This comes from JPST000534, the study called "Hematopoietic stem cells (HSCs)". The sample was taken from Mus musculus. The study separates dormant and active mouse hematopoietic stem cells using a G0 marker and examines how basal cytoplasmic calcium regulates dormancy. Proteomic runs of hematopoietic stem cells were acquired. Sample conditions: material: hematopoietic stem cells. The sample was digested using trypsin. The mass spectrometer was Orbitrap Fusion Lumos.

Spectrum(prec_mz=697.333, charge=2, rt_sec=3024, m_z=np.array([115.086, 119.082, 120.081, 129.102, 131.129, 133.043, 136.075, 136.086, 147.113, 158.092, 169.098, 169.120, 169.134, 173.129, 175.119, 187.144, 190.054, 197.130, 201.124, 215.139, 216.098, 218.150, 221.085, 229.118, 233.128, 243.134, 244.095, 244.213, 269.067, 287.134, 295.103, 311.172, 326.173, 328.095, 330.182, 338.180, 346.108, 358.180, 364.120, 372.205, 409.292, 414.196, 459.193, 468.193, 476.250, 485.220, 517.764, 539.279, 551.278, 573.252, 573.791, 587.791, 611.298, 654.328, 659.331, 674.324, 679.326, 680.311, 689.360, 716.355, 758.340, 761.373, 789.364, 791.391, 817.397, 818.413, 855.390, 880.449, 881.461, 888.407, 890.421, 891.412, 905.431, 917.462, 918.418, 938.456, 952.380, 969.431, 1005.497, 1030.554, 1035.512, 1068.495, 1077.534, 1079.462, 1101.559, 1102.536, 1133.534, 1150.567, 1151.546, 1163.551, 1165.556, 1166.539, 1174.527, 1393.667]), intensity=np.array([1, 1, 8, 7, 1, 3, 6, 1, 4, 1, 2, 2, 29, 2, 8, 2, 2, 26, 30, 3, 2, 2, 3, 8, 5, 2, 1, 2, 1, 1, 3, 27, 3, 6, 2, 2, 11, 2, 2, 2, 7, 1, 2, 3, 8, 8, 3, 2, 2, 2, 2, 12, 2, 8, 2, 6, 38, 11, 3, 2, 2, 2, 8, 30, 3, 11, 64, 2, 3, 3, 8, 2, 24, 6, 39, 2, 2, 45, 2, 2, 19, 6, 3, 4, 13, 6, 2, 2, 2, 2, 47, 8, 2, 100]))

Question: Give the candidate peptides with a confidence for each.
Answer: {"DIPVNPM[Oxidation]C[Carbamidomethyl]IYR": 0.99}

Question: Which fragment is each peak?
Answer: {"1393.667": "precursor", "855.390": "y6", "1165.556": "y9", "969.431": "y7", "201.124": "a2", "791.391": "y6-CH4SO", "311.172": "int(PVN)", "905.431": "y7-CH4SO", "1101.559": "y9-CH4SO", "175.119": "y1", "485.220": "y7²⁺", "229.118": "b2", "1068.495": "y8", "136.075": "imm Y", "326.173": "b3", "133.043": "imm C(cam)", "611.298": "y4", "758.340": "y5", "338.180": "y2", "539.279": "b5", "158.092": "y1-NH3"}

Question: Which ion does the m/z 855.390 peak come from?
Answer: Ion y6 is the peak at m/z 855.390: the last 6 residues (PMCIYR), charge 1+.